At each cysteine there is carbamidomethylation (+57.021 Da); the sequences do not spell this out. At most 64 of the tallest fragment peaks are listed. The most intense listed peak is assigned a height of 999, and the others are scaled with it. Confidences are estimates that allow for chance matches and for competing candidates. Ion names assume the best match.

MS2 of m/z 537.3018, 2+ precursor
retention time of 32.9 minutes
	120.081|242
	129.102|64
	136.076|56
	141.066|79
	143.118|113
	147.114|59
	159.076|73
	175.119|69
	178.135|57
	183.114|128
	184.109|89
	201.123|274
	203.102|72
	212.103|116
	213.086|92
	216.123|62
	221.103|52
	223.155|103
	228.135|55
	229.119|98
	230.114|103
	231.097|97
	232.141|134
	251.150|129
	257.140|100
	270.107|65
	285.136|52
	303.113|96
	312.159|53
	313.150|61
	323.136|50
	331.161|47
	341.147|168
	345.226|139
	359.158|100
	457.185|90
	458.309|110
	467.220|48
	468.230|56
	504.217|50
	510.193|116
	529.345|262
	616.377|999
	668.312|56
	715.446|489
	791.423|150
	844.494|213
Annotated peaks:
y(6): 616.377
y(7): 715.446
int(EV-CO): 201.123
y(5): 529.345
y(8): 844.494
b(4)-H2O: 341.147
y(3): 345.226
y(2): 232.141
b(3)-H2O: 212.103
y(4): 458.309
b(3): 230.114
b(4): 359.158
int(EV): 229.119
int(TE): 231.097
int(TE-H2O): 213.086
int(GT-H2O): 141.066
int(GT): 159.076
int(TE-CO): 203.102
y(1): 175.119
a(4): 331.161
Assignment: AGTEVSALLGR
Assignment confidence: almost certain
Competing matches: none
Mass error: +1.3 ppm; Explained intensity: 62%; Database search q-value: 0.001; Protein: ATP synthase subunit beta (atpD, P0ABB6); Species: Escherichia coli

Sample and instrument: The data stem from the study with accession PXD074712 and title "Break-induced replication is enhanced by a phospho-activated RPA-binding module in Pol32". Species listed for the study: Escherichia coli and Saccharomyces cerevisiae. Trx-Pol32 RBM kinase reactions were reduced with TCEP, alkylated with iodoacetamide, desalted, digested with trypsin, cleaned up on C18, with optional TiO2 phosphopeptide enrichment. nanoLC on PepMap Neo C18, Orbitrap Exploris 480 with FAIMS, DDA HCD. The sample: material: recombinant Trx-Pol32 RBM (aa 248-264) fusion protein expressed in E. coli; treatment: in vitro kinase reaction with TAP-tagged Cdc5. The proteins were cleaved with trypsin. The fragmentation method was HCD, and the measurements were made on Orbitrap Exploris 480.